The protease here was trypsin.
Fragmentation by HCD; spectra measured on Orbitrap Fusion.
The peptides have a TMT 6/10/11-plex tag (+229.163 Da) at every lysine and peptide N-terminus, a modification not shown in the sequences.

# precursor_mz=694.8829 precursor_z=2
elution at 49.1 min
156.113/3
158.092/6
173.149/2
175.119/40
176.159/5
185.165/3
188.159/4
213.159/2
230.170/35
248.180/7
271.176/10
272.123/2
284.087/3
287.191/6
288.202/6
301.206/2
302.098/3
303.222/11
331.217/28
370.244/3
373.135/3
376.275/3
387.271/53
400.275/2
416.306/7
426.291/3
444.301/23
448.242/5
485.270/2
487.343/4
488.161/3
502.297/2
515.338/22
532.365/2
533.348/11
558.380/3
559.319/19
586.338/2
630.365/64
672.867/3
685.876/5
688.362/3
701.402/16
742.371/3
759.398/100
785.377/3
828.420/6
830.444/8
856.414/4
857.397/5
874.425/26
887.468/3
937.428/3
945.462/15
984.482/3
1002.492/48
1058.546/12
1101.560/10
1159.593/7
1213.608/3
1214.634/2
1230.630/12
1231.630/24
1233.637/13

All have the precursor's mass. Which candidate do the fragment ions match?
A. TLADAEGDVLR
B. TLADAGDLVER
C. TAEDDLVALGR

A (TLADAEGDVLR).

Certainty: 99%
Fragment assignments:
- y1, 175.12
- y2, 288.20
- y3, 387.27
- y4, 502.30
- y5, 559.32
- y6, 688.36
- y7, 759.40
- y8, 874.43
- y9, 945.46
- y10, 1058.55
- b1, 331.22
- b2, 444.30
- b3, 515.34
- b4, 630.37
- b5, 701.40
- b6, 830.44
- b7, 887.47
- b8, 1002.49
- b9, 1101.56
- b10, 1214.63
- y1-NH3, 158.09
- y2-NH3, 271.18
- y3-NH3, 370.24
- y4-NH3, 485.27
- y7-NH3, 742.37
- y8-H2O, 856.41
- y8-NH3, 857.40
- b2-H2O, 426.29
- b8-H2O, 984.48
- a1, 303.22
- a2, 416.31
- a3, 487.34
- prec-H2O++, 685.88
- internal-VL-CO, 185.17
- internal-VL, 213.16
- internal-GDV, 272.12
- internal-EGD-H2O, 284.09
- internal-EGD, 302.10
- internal-DAEG, 373.14
- whole tag, 230.17